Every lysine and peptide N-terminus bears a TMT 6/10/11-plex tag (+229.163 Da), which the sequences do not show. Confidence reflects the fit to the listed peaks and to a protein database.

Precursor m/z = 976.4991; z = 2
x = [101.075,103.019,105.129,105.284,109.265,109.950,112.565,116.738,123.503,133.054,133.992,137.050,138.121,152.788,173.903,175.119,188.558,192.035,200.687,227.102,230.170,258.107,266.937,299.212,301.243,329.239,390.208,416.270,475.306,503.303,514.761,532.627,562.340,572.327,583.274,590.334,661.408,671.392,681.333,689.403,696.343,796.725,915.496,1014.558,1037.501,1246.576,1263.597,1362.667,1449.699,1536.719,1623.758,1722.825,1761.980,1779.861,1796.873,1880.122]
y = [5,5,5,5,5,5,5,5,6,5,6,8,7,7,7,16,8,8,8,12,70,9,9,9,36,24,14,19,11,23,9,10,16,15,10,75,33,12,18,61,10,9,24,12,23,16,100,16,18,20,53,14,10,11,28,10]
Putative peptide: VSSSVPEVQEQYSQR
Match probability: 99%
Mass error: -0.7 ppm
Explained intensity: 76%
Bond coverage: 10 of 14
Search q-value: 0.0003
Neutral mass: 1950.984 Da
Order taken from the database: P6-E7, Q9-E10, Q11-Y12, S13-Q14
Fragment ions:
y1	175.119
PE internal	227.102
cleaved tag	230.170
QE internal	258.107
a1	301.243
b1	329.239
y3	390.208
b2	416.270
a3	475.306
b3	503.303
a4	562.340
b4-H2O	572.327
PEVQE internal	583.274
b4	590.334
a5	661.408
b5-H2O	671.392
y5	681.333
b5	689.403
b7	915.496
b8	1014.558
y8	1037.501
y10-NH3	1246.576
y10	1263.597
y11	1362.667
y12	1449.699
y13	1536.719
y14	1623.758

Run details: The sample material stems from Canis lupus familiaris. Sample details: strain: MDCK-II. Proteins were digested with trypsin. MS instrument: Orbitrap Fusion Lumos.